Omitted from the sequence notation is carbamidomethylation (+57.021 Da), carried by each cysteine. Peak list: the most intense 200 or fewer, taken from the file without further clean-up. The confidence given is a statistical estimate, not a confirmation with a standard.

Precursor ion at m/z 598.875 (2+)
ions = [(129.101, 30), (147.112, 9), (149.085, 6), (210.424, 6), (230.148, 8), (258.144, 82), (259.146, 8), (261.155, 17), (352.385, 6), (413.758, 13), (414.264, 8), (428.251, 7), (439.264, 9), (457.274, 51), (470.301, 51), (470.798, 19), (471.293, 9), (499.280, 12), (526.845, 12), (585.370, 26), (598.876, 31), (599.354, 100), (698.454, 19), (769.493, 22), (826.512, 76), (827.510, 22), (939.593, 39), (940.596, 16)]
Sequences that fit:
#1 SGILGAIKPVNK	0.90
Elemental formula: C54H97N15O15
Calculated monoisotopic mass: 1195.7289 Da
Source protein: Glutamate dehydrogenase (gdh-1, Q23621)
Protein's organism: Caenorhabditis elegans
Measured neutral mass: 1195.735 Da
Residues whose order the peaks leave open: S1-G2, P9-V10
Peak annotations: 147.112 is y1+, 261.155 is y2+, 457.274 is y4+, 585.370 is y5+, 698.454 is y6+, 769.493 is y7+, 826.512 is y8+, 413.758 is y8++, 939.593 is y9+, 470.301 is y9++, 526.845 is y10++, 258.144 is b3+, 428.251 is b5+, 129.101 is y1-H2O+, 439.264 is y4-H2O+, 230.148 is a3+, 259.146 is b3+ iso1, 414.264 is y8++ iso1, 470.798 is y9++ iso1, 827.510 is y8+ iso1, 940.596 is y9+ iso1

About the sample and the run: Sample: Caenorhabditis elegans. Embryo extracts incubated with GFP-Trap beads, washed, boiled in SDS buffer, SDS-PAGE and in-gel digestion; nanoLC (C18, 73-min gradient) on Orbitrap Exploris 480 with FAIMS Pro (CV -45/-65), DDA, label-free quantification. Sample details: material: embryos; treatment: heat stress (26 °C); extract: GFP-Trap immunoprecipitation. The digesting enzyme was trypsin. Fragmentation was carried out by HCD, with Orbitrap Exploris 480 as the instrument.